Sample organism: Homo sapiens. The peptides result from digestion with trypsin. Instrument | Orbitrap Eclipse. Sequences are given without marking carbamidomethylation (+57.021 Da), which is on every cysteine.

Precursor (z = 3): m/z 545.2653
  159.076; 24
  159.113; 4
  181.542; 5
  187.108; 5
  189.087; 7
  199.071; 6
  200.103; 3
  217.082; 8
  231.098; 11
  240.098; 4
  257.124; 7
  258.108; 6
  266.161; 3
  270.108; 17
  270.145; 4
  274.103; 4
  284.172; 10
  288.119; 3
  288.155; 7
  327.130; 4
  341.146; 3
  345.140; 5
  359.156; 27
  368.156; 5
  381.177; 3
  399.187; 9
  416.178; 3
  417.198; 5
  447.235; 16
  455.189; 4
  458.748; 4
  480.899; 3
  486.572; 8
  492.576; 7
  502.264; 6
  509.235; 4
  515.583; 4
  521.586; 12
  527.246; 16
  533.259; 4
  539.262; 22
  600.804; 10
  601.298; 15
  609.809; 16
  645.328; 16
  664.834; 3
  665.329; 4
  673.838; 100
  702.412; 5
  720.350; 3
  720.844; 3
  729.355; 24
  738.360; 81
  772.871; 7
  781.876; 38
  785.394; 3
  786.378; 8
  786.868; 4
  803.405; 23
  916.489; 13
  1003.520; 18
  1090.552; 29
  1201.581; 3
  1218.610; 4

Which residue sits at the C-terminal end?
Lysine, symbol K.

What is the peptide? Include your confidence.
ASEGAQSSLQEVYHK (99%)

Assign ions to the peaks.
159.076 b2, 189.087 int. SE-CO, 199.071 int. SE-H2O, 200.103 int. AQ, 217.082 int. SE, 240.098 int. QE-H2O, 257.124 int. GAQ, 258.108 int. QE, 266.161 y2-H2O, 270.108 b3-H2O, 270.145 int. SSL-H2O, 274.103 int. SEG, 284.172 y2, 288.119 b3, 288.155 int. SSL, 327.130 b4-H2O, 345.140 b4, 416.178 b5, 447.235 y3, 458.748 y7(2+), 492.576 y13(3+), 502.264 y8(2+), 521.586 y14(3+), 539.262 p-H2O(3+), 600.804 y10-H2O(2+), 601.298 y10-NH3(2+), 609.809 y10(2+), 645.328 y11(2+), 664.834 y12-H2O(2+), 665.329 y12-NH3(2+), 673.838 y12(2+), 729.355 y13-H2O(2+), 738.360 y13(2+), 772.871 y14-H2O(2+), 781.876 y14(2+), 785.394 y6-H2O, 786.378 y6-NH3, 803.405 y6, 916.489 y7, 1003.520 y8, 1090.552 y9, 1201.581 y10-NH3, 1218.610 y10